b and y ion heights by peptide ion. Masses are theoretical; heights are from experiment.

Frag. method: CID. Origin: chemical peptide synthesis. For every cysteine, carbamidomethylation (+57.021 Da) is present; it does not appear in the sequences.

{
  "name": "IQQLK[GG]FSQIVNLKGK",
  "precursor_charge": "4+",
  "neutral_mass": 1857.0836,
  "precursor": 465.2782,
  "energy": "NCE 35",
  "peakList": [[204.134, 3, "y2"], [242.150, 32, "b2"], [280.182, 3, "y5²⁺"], [300.527, 2, "y8³⁺"], [329.716, 26, "y6²⁺"], [332.229, 4, "y3"], [363.219, 19, "b5²⁺"], [370.208, 23, "b3"], [378.561, 20, "y10³⁺"], [386.258, 27, "y7²⁺"], [436.753, 52, "b6²⁺"], [450.287, 24, "y8²⁺"], [459.273, 4, "y11³⁺"], [480.269, 6, "b7²⁺"], [483.293, 30, "b4"], [493.803, 56, "y9²⁺"], [496.968, 32, "y12³⁺"], [539.654, 40, "y13³⁺"], [544.298, 14, "b8²⁺"], [552.326, 3, "b13³⁺"], [559.356, 38, "y5"], [567.338, 100, "y10²⁺"], [571.333, 7, "b14³⁺"], [582.340, 32, "y14³⁺"], [600.840, 6, "b9²⁺"], [650.375, 1, "b10²⁺"], [658.425, 16, "y6"], [688.406, 9, "y11²⁺"], [707.396, 1, "b11²⁺"], [725.430, 7, "b5"], [744.948, 3, "y12²⁺"], [771.509, 8, "y7"], [872.499, 2, "b6"], [873.007, 1, "y14²⁺"]]
}

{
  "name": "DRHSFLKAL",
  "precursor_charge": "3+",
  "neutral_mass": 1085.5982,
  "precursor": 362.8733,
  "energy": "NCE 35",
  "peakList": [[132.102, 25, "y1"], [203.139, 17, "y2"], [205.101, 25, "b3²⁺"], [248.617, 33, "b4²⁺"], [272.135, 8, "b2"], [296.197, 8, "y5²⁺"], [322.151, 25, "b5²⁺"], [331.234, 17, "y3"], [339.713, 42, "y6²⁺"], [409.194, 75, "b3"], [442.741, 42, "b7²⁺"], [444.318, 100, "y4"], [478.259, 83, "b8²⁺"], [496.226, 17, "b4"], [591.386, 17, "y5"], [756.379, 17, "b6"]]
}

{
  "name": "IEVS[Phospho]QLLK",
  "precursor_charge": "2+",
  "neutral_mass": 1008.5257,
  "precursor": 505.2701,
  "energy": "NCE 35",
  "peakList": [[147.113, 7, "y1"], [243.134, 79, "b2"], [251.173, 2, "y4²⁺"], [260.197, 21, "y2"], [334.673, 5, "y5²⁺"], [342.202, 13, "b3"], [373.281, 8, "y3"], [384.207, 5, "y6²⁺"], [448.728, 15, "y7²⁺"], [637.259, 3, "b5"], [668.338, 28, "y5"], [750.343, 7, "b6"], [767.406, 100, "y6"], [863.427, 14, "b7"], [896.449, 4, "y7"]]
}

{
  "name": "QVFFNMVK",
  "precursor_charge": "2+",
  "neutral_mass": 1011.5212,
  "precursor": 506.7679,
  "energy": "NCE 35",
  "peakList": [[147.113, 8, "y1"], [228.134, 19, "b2"], [246.181, 13, "y2"], [375.203, 4, "b3"], [377.222, 26, "y3"], [393.204, 100, "y6²⁺"], [491.265, 84, "y4"], [638.333, 58, "y5"], [767.354, 1, "b6"], [785.401, 66, "y6"], [866.423, 5, "b7"], [884.470, 2, "y7"]]
}

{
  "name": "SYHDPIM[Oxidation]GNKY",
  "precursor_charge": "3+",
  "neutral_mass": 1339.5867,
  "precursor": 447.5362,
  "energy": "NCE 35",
  "peakList": [[182.081, 5, "y1"], [300.624, 4, "b5²⁺"], [310.176, 2, "y2"], [314.642, 30, "y5²⁺"], [357.166, 28, "b6²⁺"], [419.710, 12, "y7²⁺"], [424.219, 2, "y3"], [430.684, 19, "b7²⁺"], [481.241, 51, "y4"], [503.188, 14, "b4"], [545.753, 5, "y9²⁺"], [580.264, 7, "b10²⁺"], [600.241, 12, "b5"], [628.276, 100, "y5"], [713.325, 19, "b6"]]
}

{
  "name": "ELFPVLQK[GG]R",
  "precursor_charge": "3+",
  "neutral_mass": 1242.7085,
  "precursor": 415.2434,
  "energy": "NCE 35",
  "peakList": [[273.161, 2, "y3²⁺"], [329.703, 9, "y4²⁺"], [379.238, 7, "y5²⁺"], [427.764, 100, "y6²⁺"], [501.298, 18, "y7²⁺"]]
}